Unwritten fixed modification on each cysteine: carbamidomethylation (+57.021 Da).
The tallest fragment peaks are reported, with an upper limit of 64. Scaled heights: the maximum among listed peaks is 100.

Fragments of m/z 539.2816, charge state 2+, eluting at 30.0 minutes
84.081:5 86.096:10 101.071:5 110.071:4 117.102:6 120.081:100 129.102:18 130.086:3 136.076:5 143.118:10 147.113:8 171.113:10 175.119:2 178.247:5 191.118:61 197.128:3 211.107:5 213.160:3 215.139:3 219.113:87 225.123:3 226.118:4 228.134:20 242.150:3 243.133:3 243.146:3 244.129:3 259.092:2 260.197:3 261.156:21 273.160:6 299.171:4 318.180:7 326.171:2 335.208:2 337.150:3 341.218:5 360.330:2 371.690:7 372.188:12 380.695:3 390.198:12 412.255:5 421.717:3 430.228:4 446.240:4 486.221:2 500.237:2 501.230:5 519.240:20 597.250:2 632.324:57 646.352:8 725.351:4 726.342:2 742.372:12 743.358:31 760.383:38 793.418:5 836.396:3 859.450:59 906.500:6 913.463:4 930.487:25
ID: FAVQLEENK (prob. 99%)
Mods: none; Calculated monoisotopic mass: 1076.5502 Da; Error: -1.5 ppm; Bonds covered: 8 of 8; Order taken from the database: none
Marked peaks:
- 147.113: y1
- 261.156: y2
- 390.198: y3
- 519.240: y4
- 632.324: y5
- 760.383: y6
- 380.695: y6^2
- 859.450: y7
- 430.228: y7^2
- 930.487: y8
- 219.113: b2
- 318.180: b3
- 446.240: b4
- 129.102: y1-H2O
- 130.086: y1-NH3
- 243.146: y2-H2O
- 244.129: y2-NH3
- 372.188: y3-H2O
- 501.230: y4-H2O
- 742.372: y6-H2O
- 743.358: y6-NH3
- 371.690: y6-H2O^2
- 421.717: y7-NH3^2
- 913.463: y8-NH3
- 191.118: a2
- 143.118: int(AV-CO)
- 171.113: int(AV)
- 215.139: int(LE-CO)
- 225.123: int(LE-H2O)
- 228.134: int(VQ)
- 242.150: int(QL)
- 243.133: int(LE)
- 259.092: int(EE)
- 299.171: int(AVQ)
- 341.218: int(VQL)
- 412.255: int(AVQL)
- 486.221: int(LEEN)
- 500.237: int(QLEE)
- 84.081: imm. K-NH3
- 86.096: imm. L/I
- 101.071: imm. Q
- 120.081: imm. F

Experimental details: Sample origin: Prevotella intermedia ATCC 25611 = DSM 20706. Digestion: trypsin. Acquisition instrument: Orbitrap Fusion Lumos.